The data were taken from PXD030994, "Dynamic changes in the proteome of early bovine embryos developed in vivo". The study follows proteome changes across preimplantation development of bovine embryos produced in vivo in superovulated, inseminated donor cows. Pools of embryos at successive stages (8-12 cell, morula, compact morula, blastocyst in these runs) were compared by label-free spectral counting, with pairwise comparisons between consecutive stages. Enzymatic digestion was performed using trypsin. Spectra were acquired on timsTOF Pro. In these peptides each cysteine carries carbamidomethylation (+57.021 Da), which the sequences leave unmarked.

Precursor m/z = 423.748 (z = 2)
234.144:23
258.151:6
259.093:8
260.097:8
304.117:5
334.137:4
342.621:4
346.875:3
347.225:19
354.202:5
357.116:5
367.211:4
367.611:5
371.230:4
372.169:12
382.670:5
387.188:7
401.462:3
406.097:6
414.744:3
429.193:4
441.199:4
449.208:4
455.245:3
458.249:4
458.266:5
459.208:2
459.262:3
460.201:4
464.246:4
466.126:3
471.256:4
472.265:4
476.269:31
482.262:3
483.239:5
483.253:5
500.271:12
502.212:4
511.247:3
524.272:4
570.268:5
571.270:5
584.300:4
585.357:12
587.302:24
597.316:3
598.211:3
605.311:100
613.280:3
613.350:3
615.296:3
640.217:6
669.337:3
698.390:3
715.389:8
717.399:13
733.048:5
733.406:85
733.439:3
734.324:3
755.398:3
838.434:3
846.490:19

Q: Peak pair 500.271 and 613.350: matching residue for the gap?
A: The peaks are 113.079 apart, matching leucine or isoleucine (L/I) with residue mass 113.084.

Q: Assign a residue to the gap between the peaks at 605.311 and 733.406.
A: The difference is 128.095, which corresponds to lysine (K), residue mass 128.095.

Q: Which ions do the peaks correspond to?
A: [(234.144, "y(2)"), (347.225, "y(3)"), (476.269, "y(4)"), (605.311, "y(5)"), (733.406, "y(6)"), (367.211, "y(6)++"), (371.230, "b(3)"), (500.271, "b(4)"), (613.350, "b(5)"), (458.266, "y(4)-H2O"), (587.302, "y(5)-H2O"), (715.389, "y(6)-H2O"), (354.202, "b(3)-NH3"), (482.262, "b(4)-H2O"), (483.239, "b(4)-NH3"), (585.357, "a(5)"), (414.744, "prec-H2O++"), (846.490, "prec"), (259.093, "internal-EE"), (387.188, "internal-KEE"), (459.208, "internal-EEIS")]

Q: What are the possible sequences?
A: LKEEISK
Confidence: 99%

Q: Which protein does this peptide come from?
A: Stress-70 protein, mitochondrial (HSPA9, Q3ZCH0), residues 611 to 617 (other genes whose proteins hold it: 1).

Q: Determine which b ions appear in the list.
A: b3, b4 and b5.